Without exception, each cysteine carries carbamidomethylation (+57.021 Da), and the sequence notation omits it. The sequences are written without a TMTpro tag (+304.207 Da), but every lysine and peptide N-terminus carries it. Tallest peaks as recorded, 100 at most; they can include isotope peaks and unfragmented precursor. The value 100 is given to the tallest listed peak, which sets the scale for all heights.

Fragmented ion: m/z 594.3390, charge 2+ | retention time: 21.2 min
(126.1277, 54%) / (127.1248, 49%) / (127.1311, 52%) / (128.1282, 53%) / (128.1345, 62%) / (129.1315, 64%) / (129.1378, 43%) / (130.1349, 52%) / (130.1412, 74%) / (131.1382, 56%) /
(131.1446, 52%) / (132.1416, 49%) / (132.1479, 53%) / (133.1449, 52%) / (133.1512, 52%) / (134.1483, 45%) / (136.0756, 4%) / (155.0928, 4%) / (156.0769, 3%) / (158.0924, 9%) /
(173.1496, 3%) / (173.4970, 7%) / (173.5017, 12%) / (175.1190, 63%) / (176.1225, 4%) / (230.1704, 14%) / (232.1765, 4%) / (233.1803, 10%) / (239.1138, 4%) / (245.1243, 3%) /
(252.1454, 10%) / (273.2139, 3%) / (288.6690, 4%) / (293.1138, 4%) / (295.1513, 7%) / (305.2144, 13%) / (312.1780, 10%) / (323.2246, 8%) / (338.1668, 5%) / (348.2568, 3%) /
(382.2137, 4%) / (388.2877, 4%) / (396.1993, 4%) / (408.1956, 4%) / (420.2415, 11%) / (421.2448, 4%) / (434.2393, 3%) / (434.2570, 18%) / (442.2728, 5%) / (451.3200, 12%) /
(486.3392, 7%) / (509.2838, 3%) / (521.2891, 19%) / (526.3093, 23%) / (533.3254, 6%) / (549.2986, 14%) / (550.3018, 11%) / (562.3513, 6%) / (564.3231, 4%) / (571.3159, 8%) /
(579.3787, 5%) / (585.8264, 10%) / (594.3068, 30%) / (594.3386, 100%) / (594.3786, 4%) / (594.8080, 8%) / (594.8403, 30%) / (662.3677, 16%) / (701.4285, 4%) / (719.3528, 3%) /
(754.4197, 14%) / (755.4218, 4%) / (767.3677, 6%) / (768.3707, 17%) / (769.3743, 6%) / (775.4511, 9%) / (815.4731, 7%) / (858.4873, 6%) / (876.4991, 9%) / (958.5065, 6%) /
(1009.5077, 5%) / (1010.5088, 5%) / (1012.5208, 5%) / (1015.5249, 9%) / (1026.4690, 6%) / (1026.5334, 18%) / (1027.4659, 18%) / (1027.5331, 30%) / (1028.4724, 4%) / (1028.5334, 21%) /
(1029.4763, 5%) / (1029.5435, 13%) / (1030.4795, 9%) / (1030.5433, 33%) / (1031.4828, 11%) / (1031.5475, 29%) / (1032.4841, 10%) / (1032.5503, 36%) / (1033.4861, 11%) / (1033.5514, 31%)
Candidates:
1. EVELTHR (near certain, 99%)
Precursor mass error: +0.3 ppm; Intensity explained: 66%; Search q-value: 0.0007; From protein: U4/U6 small nuclear ribonucleoprotein Prp3 (Prpf3, A0A8I6GK69); Position in protein: 271-277; Precursor neutral mass: 1186.663 Da
What each peak is: y1 175.1190 | y2 312.1780 | y4 526.3093 | y6 754.4197 | b1 434.2570 | b2 533.3254 | b3 662.3677 | b4 775.4511 | b5 876.4991 | y1-NH3 158.0924 | y2-NH3 295.1513 | y3-NH3 396.1993 | y4-NH3 509.2838 | b5-H2O 858.4873 | precursor-NH3 2+ 585.8264 | precursor 2+ 594.3386 | cleaved tag 305.2144 | reporter 126.1277 | reporter 127.1248 | reporter 127.1311 | reporter 128.1282 | reporter 128.1345 | reporter 129.1315 | reporter 129.1378 | reporter 130.1349 | reporter 130.1412 | reporter 131.1382 | reporter 131.1446 | reporter 132.1416 | reporter 132.1479 | reporter 133.1449 | reporter 133.1512 | reporter 134.1483 | y1 iso1 176.1225 | precursor 2+ iso1 594.8403 | y6 iso1 755.4218

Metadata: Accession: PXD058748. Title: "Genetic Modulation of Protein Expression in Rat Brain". Sample organism: Rattus norvegicus. Whole brain lysed in urea, Lys-C and trypsin digestion, 11-plex or 16-plex TMT labelling, offline basic reversed-phase fractionation, acidic LC-MS/MS on Orbitrap Fusion. The protease used was trypsin. Instrument used: Orbitrap Fusion. Fragmentation used: HCD.